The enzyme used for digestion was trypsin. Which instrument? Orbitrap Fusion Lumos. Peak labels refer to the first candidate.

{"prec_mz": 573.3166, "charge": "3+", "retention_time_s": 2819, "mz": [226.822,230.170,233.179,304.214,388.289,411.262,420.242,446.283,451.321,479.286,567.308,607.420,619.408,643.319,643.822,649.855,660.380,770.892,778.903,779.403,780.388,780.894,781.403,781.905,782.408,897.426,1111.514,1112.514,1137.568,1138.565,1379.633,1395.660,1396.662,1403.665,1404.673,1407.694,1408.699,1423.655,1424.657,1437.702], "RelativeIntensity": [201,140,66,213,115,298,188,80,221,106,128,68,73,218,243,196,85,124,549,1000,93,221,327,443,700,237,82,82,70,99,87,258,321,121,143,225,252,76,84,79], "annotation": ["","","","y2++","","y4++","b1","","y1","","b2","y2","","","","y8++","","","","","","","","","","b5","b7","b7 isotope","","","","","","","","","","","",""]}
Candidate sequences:
- (tmtpro)-DFSQDVDRK(tmtpro) | confident
Calculated mass: 1716.9292 Da
Explained intensity: 21%
Cleavages seen: 5 of 8
Precursor neutral mass: 1716.928 Da
Order not fixed by the main ion series: S3-D5, V6-D7